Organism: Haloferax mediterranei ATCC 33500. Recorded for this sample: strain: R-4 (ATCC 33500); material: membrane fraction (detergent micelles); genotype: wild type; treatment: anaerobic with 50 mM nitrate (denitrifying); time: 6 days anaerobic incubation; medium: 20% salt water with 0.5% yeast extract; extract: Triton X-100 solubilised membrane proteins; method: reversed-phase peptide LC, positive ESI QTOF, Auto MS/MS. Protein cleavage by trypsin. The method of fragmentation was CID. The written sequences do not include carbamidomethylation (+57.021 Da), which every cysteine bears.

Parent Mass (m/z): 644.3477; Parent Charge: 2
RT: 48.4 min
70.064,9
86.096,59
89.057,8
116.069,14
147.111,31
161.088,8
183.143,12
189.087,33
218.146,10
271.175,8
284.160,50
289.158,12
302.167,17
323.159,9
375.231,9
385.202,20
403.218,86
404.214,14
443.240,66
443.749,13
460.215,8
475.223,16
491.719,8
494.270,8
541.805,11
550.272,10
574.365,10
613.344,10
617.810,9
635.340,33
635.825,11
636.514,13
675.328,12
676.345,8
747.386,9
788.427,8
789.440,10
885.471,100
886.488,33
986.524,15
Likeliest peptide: STLTPITVGENR
Estimated probability: 0.99
Modifications: none; Formula: C54H94N16O20; Theoretical neutral mass: 1286.6830 Da; Mass error: -1.7 ppm; Bonds covered: 7 of 11; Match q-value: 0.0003; Protein match: Gluconate dehydratase (gnaD, I3R4V0); Taxon: Haloferax mediterranei
Annotation:
289.16 → y2 +NR
475.22 → y4 +GE
675.33 → y6 +TV
788.43 → y7 +I
885.47 → y8 +P
443.24 → y8++
986.52 → y9 +T
189.09 → b2 +ST
302.17 → b3 +L
403.22 → b4 +T
613.34 → b6 +PI
541.81 → y10-NH3++
284.16 → b3-H2O
385.20 → b4-H2O
161.09 → a2
635.34 → precursor-H2O++
635.83 → precursor-NH3++
70.06 → imm. P
86.10 → imm. L/I